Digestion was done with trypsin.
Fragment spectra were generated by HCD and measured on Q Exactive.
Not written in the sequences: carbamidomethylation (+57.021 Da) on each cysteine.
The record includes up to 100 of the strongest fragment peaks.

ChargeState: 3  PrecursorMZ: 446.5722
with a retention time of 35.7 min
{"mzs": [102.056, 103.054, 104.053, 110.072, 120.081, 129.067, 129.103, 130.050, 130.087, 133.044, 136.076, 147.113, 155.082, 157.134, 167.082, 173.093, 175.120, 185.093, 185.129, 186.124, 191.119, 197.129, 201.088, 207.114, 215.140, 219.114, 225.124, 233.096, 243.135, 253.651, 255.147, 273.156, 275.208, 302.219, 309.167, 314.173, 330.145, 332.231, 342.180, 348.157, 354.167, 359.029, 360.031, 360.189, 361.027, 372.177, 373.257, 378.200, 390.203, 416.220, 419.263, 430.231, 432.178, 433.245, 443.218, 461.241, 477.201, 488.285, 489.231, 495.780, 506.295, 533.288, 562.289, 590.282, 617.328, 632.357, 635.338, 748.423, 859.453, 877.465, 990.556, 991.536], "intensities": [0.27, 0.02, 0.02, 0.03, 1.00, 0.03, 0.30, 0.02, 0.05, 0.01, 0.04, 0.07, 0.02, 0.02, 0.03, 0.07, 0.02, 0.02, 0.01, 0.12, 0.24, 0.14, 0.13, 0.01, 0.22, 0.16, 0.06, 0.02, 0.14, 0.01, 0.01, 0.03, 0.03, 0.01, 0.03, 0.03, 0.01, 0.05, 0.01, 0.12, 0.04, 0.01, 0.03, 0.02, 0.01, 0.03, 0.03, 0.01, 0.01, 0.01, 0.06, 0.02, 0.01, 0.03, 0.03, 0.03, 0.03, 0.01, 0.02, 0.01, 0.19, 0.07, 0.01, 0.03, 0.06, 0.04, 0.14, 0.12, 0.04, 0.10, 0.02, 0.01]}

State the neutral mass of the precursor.
1336.695 Da; that is (m/z − 1.00728) times 3.

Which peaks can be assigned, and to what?
147.113 is y1; 275.208 is y2; 332.231 is y3; 419.263 is y4; 506.295 is y5; 253.651 is y5 2+; 635.338 is y6; 748.423 is y7; 877.465 is y8; 990.556 is y9; 495.780 is y9 2+; 219.114 is b2; 348.157 is b3; 461.241 is b4; 590.282 is b5; 129.103 is y1-H2O; 130.087 is y1-NH3; 488.285 is y5-H2O; 617.328 is y6-H2O; 309.167 is y6-H2O 2+; 859.453 is y8-H2O; 430.231 is y8-H2O 2+; 330.145 is b3-H2O; 191.119 is a2; 433.245 is a4; 562.289 is a5; 173.093 is int. AE-CO; 186.124 is int. GK; 201.088 is int. AE; 215.140 is int. EI-CO; 225.124 is int. EI-H2O; 243.135 is int. EI; 255.147 is int. SGK-H2O; 273.156 is int. SGK; 314.173 is int. AEI; 354.167 is int. EIE-H2O; 360.189 is int. SSGK; 372.177 is int. EIE; 443.218 is int. AEIE; 102.056 is Imm-E; 120.081 is Imm-F

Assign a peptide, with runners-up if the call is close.
FAEIEIESSGKK (confidence 99%)

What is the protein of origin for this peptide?
Carboxypeptidase regulatory-like domain-containing protein (KSMBR1_3634, Q1Q0K9, Kuenenia stuttgartiensis), residues 124 to 135; number of other genes with the same peptide: 1.

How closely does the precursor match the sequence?
Error in ppm: +5.5 (calculated m/z 446.5698).

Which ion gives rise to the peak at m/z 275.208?
The ion y2 accounts for m/z 275.208: the last 2 residues (KK), charge 1+.

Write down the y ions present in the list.
y1, y2, y3, y4, y5, y6, y7, y8 and y9.